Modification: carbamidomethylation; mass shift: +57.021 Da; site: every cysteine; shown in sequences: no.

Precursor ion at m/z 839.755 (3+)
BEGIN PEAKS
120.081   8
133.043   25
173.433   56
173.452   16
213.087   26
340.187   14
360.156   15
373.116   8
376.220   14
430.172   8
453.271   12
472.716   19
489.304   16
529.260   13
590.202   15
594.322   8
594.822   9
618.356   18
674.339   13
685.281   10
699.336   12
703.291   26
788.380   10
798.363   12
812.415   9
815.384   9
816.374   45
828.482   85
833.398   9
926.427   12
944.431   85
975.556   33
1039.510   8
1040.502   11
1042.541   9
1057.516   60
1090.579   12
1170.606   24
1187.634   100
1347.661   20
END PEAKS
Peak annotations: 120.081 -> immonium F, 133.043 -> immonium C(cam), 213.087 -> internal-PD, 340.187 -> internal-PLE, 360.156 -> internal-PDF, 373.116 -> internal-CPD, 376.220 -> y3, 430.172 -> b3, 453.271 -> internal-PLEL, 472.716 -> b7++, 489.304 -> y4, 529.260 -> b8++, 590.202 -> b4, 594.322 -> y10++, 594.822 -> y10++ iso1, 618.356 -> y5, 674.339 -> y11++, 685.281 -> b5-H2O, 699.336 -> internal-PDFPLE, 703.291 -> b5, 788.380 -> a6, 798.363 -> b6-H2O, 816.374 -> b6, 828.482 -> y7, 926.427 -> b7-H2O, 944.431 -> b7, 975.556 -> y8, 1039.510 -> b8-H2O, 1040.502 -> b8-NH3, 1057.516 -> b8, 1090.579 -> y9, 1170.606 -> b9, 1187.634 -> y10, 1347.661 -> y11
Peptide call: EYHCLLQLLCPDFPLELTQK (99%)
Modified residues: only the fixed ones; Bond coverage: 14 of 19; Species: Mus musculus; Precursor neutral mass: 2516.243 Da

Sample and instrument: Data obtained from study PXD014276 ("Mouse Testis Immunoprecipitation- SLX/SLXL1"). Material from Mus musculus was analysed. Immunoprecipitation of SLX/SLXL1 from mouse testis lysate followed by mass spectrometry. Testes from wild type, Slx knockout, Slxl1 knockout and double knockout males were compared to identify interacting proteins. Conditions of this sample: material: testis lysate; treatment: SLX/SLXL1 antibody immunoprecipitation. Digestion protease: trypsin. The method of fragmentation was HCD.